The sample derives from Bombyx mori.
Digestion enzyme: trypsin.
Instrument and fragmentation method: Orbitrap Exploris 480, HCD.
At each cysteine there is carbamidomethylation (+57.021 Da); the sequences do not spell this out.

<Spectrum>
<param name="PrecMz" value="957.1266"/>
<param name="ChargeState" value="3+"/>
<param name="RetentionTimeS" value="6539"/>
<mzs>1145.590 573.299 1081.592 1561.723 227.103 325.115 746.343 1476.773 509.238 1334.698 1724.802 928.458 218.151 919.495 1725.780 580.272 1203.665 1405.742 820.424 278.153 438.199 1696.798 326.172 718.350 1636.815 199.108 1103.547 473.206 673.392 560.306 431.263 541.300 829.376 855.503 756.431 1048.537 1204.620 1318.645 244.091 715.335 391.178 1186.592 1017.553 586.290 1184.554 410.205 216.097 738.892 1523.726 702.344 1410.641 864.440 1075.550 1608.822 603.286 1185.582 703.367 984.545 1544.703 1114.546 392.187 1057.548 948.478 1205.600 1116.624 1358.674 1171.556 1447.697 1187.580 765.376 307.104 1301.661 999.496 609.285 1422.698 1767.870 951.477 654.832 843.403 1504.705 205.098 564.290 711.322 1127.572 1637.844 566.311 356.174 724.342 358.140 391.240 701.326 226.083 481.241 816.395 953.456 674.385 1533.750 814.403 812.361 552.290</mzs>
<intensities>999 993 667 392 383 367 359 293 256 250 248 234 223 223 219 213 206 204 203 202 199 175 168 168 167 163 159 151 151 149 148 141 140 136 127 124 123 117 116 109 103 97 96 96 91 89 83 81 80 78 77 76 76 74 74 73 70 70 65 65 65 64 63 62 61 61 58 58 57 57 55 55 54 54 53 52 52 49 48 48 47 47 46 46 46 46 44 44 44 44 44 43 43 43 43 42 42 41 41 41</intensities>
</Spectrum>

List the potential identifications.
FGWFAHPIFTNEGGYPEVM[+15.9949]IENVAK (confidence 0.99)

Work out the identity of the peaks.
m/z 218.151: y2
m/z 431.263: y4
m/z 560.306: y5
m/z 673.392: y6
m/z 820.424: y7
m/z 919.495: y8
m/z 1048.537: y9
m/z 1145.590: y10
m/z 573.299: y10^2
m/z 654.832: y11^2
m/z 1422.698: y13
m/z 205.098: b2
m/z 391.178: b3
m/z 609.285: b5
m/z 746.343: b6
m/z 843.403: b7
m/z 1103.547: b9
m/z 1318.645: b11
m/z 1447.697: b12
m/z 724.342: b12^2
m/z 1504.705: b13
m/z 1561.723: b14
m/z 1724.802: b15
m/z 756.431: y7-CH4SO
m/z 855.503: y8-CH4SO
m/z 984.545: y9-CH4SO
m/z 1081.592: y10-CH4SO
m/z 1127.572: y10-H2O
m/z 541.300: y10-CH4SO^2
m/z 564.290: y10-H2O^2
m/z 1186.592: b10-H2O
m/z 715.335: b12-H2O^2
m/z 1544.703: b14-NH3
m/z 718.350: a6
m/z 1075.550: a9
m/z 1696.798: a15
m/z 326.172: PEV internal
m/z 356.174: FAH internal
m/z 473.206: PEVM[+15.9949] internal
m/z 586.290: PEVM[+15.9949]I internal
m/z 702.344: PIFTNE internal

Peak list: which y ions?
y2, y4, y5, y6, y7, y8, y9, y10, y11 and y13.

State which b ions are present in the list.
b2, b3, b5, b6, b7, b9, b11, b12, b13, b14 and b15.

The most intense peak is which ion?
The peak at m/z 1145.590 is assigned to y10, which represents the last 10 residues (PEVMIENVAK), charge 1+.